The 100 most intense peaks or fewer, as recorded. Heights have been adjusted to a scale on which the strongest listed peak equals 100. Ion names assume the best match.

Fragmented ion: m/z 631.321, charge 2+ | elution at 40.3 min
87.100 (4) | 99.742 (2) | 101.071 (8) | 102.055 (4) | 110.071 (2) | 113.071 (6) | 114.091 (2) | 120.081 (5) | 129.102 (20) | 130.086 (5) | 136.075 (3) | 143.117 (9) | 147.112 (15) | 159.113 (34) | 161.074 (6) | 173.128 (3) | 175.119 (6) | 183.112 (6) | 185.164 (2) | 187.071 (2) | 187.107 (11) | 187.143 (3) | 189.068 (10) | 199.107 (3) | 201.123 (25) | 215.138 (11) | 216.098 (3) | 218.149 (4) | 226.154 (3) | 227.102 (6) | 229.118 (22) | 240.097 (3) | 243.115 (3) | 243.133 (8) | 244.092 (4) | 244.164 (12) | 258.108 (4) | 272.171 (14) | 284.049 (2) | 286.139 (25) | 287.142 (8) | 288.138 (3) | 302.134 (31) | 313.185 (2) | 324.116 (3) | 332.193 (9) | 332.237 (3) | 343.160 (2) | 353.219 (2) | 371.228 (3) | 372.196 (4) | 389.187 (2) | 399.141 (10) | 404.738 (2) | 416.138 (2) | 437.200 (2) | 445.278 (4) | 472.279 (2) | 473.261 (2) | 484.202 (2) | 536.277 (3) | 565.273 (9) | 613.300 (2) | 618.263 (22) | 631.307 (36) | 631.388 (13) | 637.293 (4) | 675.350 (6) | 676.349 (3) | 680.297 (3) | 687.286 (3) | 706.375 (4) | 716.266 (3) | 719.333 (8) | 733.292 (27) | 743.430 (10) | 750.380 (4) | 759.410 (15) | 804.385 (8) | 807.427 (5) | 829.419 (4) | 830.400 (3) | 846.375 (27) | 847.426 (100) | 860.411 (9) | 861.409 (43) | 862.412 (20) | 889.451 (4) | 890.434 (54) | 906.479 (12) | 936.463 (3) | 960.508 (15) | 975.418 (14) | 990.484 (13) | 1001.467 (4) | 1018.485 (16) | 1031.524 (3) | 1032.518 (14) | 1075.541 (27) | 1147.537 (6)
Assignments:
101.071 Q immonium
129.102 y1-H2O
130.086 y1-NH3
147.112 y1
159.113 a2
187.107 b2
226.154 y2-H2O
244.164 y2
302.134 b3
637.293 y5
750.380 y6
829.419 y7-H2O
830.400 y7-NH3
847.426 y7
960.508 y8
990.484 a9
1001.467 b9-NH3
1018.485 b9
1075.541 y9
Shortlist:
1. SVDIPINQEPK with a sodium ion in place of a proton (+21.982 Da) (unlocalised) (0.90)
Protein: Major egg antigen (A0A5K4F2D7)
Location: 11-21
Measured neutral mass: 1260.627 Da

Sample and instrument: Derived from Schistosoma mansoni. Sample conditions: material: esophageal fragment of adult worm; time: adult, 45 days after mouse infection. The peptides come from proteins digested with trypsin. Instrument: Q Exactive HF.